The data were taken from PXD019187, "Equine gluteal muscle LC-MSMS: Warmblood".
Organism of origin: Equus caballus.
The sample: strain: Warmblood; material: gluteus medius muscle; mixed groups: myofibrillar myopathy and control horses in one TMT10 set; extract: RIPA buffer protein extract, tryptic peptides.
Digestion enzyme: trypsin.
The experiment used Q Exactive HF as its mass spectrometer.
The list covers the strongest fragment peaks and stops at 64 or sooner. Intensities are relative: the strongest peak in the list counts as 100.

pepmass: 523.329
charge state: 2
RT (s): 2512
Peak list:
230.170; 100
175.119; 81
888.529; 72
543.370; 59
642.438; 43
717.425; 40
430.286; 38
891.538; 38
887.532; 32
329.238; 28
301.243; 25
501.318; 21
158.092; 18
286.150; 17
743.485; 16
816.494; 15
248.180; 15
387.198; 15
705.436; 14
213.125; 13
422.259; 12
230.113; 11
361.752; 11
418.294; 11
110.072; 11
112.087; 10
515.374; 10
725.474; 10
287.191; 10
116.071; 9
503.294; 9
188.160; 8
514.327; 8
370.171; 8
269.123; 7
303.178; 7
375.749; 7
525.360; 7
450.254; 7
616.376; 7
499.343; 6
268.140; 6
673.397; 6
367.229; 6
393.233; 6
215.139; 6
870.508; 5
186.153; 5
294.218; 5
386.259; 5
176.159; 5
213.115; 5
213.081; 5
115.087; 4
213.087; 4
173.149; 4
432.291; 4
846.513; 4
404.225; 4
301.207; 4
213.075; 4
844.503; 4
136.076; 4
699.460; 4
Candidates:
#1 [+229.1629]-VTIVTQR (prob. 99%)
Chemical formula: C43[13C]4H85N12[15N]O13; Backbone bonds with an ion: 6 of 6; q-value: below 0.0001; Protein: Titin (TTN, A0A5F5PKC5); Protein positions: 9240-9246; Organism: Equus caballus; Neutral mass: 1044.643 Da
Assigned peaks:
175.119,y1 +R
303.178,y2 +Q
404.225,y3 +T
503.294,y4 +V
616.376,y5 +I
717.425,y6 +T
329.238,b1 +[+229.1629]-V
430.286,b2 +T
543.370,b3 +I
642.438,b4 +V
743.485,b5 +T
158.092,y1-NH3
286.150,y2-NH3
387.198,y3-NH3
525.360,b3-H2O
725.474,b5-H2O
301.243,a1
515.374,a3
514.327,precursor-H2O++
215.139,internal TI
230.113,internal TQ
112.087,Imm-R-NH3
230.170,tag ion